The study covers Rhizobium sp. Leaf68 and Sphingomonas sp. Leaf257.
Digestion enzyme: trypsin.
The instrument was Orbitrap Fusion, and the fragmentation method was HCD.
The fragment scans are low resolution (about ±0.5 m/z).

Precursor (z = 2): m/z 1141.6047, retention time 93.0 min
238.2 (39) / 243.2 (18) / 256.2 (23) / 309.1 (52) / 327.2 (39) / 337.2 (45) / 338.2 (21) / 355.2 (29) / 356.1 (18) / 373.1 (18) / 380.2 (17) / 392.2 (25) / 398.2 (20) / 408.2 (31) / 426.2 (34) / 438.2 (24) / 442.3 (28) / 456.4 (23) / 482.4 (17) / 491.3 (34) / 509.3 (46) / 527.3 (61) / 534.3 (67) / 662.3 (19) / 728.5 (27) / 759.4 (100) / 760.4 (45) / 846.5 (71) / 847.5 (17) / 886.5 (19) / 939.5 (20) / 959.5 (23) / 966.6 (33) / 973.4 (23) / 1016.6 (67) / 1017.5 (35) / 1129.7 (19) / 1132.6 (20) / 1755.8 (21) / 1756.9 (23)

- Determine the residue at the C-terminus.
  R, arginine.

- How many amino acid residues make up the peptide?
  Number of residues: 23.

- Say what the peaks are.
  y2 +YR at 338.2; y4 +PV at 534.3; y6 +GA at 662.3; y7 +P at 759.4; y8 +S at 846.5; y9 +L at 959.5; y10 +G at 1016.6; y11 +L at 1129.7; y17 at 1755.8; b4 at 327.2; b5 +V at 426.2; b6 +T at 527.3; b4-H2O at 309.1; b5-H2O at 408.2; b6-H2O at 509.3; a5 at 398.2; p-H2O(2+) at 1132.6; y7+i at 760.4; y8+i at 847.5; y10+i at 1017.5; y17+i at 1756.9

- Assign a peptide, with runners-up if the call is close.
  APGTVTPEEALSLGLSPGAPVYR (secure, 99%)

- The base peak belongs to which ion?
  The ion observed at m/z 759.4 is y7. It represents the last 7 residues (PGAPVYR), charge 1+.

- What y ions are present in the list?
  y2, y4, y6, y7, y8, y9, y10, y11 and y17.